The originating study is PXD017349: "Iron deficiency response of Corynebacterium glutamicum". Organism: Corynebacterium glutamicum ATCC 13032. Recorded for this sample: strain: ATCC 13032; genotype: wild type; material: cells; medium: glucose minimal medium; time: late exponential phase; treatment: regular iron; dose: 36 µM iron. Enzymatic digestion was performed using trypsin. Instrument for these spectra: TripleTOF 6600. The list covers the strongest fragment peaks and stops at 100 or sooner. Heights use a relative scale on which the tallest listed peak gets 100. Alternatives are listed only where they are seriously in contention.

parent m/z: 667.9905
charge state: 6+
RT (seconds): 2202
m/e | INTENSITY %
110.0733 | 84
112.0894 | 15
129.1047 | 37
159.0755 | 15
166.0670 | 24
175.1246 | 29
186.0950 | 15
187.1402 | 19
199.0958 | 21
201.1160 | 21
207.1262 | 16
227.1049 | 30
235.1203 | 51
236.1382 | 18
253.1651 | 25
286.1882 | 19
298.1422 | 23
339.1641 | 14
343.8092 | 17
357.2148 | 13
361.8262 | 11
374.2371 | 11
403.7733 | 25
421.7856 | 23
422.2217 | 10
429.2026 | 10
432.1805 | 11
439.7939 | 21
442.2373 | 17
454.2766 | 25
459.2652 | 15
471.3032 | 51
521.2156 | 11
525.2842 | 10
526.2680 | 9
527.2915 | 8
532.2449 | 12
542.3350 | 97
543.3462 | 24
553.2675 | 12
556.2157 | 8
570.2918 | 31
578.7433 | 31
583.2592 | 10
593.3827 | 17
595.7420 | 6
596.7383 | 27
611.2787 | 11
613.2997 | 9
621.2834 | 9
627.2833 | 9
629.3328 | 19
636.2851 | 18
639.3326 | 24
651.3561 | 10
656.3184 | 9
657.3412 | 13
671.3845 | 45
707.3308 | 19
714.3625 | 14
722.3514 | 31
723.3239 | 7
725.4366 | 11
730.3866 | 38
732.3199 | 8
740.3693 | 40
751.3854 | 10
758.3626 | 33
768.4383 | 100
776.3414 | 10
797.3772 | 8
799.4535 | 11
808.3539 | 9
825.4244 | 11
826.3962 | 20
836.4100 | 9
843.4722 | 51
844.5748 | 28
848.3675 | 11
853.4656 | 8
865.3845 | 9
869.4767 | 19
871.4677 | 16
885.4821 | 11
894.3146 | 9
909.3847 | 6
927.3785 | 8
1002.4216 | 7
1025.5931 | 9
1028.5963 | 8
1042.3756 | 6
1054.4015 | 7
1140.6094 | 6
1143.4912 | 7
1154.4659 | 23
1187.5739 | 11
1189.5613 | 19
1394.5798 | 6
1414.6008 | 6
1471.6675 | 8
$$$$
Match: LRDGQSTLIDATPHTNADASAHGTESDTDGVTPEAPAKR
Conf.: 90%
Mods: none | Formula: C164H264N52O65 | Calculated mass: 4001.8951 Da | Precursor mass error: +1.1 ppm | Intensity explained: 40% | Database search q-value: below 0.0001 | Source protein: Protein-export membrane protein SecF (secF, Q79VF7) | Location: 344-382 | Measured neutral mass: 4001.899 Da
Peak labels: {"imm H": 110.0733, "b2-NH3": 253.1651, "y2-NH3": 286.1882, "b4": 442.2373, "y4-NH3": 454.2766, "y4": 471.3032, "y5": 542.3350, "b5-NH3": 553.2675, "b5": 570.2918, "a6": 629.3328, "b6-H2O": 639.3326, "b6": 657.3412, "y6": 671.3845, "y14(2+)": 722.3514, "b7-H2O": 740.3693, "b22(3+)": 758.3626, "y7": 768.4383, "a8": 843.4722, "b8-H2O": 853.4656, "y8": 869.4767, "b8": 871.4677, "y10": 1025.5931, "y11": 1140.6094}